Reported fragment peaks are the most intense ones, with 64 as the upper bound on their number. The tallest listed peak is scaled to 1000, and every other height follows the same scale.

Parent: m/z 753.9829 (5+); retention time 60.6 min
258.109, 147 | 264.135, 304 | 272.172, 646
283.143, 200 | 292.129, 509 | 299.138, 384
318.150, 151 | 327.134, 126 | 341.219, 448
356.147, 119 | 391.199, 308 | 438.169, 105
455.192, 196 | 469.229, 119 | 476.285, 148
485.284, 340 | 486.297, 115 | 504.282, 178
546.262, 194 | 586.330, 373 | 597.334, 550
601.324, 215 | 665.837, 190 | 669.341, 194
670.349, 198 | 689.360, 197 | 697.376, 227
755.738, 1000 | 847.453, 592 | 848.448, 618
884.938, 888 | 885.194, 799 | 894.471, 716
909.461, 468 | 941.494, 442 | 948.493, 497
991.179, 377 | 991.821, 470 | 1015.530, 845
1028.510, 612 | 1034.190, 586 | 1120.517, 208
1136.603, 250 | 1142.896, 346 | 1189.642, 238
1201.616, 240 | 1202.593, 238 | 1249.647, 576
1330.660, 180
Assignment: VLQYYQESEKPEELGSVTVQKEYSSSFDRVIK
Est. probability: 90%
Next best: nothing close
Mods: none; Formula: C168H261N41O57; Theoretical neutral mass: 3764.8785 Da; Precursor mass error: -0.1 ppm; Intensity explained: 26%; Bonds covered: 8 of 31; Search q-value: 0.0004; From protein: Mitochondrial carrier homolog 2 (Mtch2, Q791V5); Location: 91-122; Order taken from the database: V1-Q3, Y5-Q6, E7-K10, P11-E12, E13-L14, G15-K21, Y23-K32
Assignments: 1015.53: y18^2, 847.45: y7-NH3, 1249.65: y22^2, 341.22: b3, 991.18: y26^3, 1136.60: y20^2, 1201.62: y10, 601.32: y10^2, 455.19: internal QYY, 665.84: y11^2, 1330.66: y11, 504.28: b4, 476.29: a4, 356.15: internal PEE, 469.23: internal PEEL

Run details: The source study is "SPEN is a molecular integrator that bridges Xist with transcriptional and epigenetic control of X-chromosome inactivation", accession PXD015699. Species of origin: Mus musculus. Sample conditions: material: nuclear extract; extract: GFP-trap immunoprecipitate. Proteolysis: trypsin. The measurements used Q Exactive HF-X as the mass spectrometer and HCD for fragmentation.